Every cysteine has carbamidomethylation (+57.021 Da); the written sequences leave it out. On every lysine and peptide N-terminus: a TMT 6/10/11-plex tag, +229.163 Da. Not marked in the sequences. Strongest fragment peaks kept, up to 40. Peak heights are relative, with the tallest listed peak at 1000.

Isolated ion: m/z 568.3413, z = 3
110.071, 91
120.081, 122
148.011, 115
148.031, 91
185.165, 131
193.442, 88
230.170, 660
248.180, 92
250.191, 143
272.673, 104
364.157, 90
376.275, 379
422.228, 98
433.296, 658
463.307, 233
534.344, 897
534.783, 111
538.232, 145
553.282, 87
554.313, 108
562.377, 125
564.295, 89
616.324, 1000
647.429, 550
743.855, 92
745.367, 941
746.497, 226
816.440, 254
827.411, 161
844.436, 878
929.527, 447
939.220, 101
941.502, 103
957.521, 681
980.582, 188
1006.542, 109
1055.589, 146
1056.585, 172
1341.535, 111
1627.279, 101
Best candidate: RDDEVIVLTGK
Confidence: 99%
Close rivals: n/a
Monoisotopic mass: 1702.0031 Da; Error: -0.6 ppm; Matched intensity: 72%; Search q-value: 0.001; Observed mass: 1702.002 Da
What each peak is: whole tag = 230.170, y(1) = 376.275, y(2) = 433.296, y(3) = 534.344, b(3) = 616.324, y(4) = 647.429, b(4) = 745.367, y(5) = 746.497, a(5) = 816.440, b(5)-NH3 = 827.411, b(5) = 844.436, a(6) = 929.527, b(6) = 957.521, b(7) = 1056.585

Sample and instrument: The protein sample was treated with trypsin for digestion. The instrument in this experiment was Orbitrap Fusion Lumos.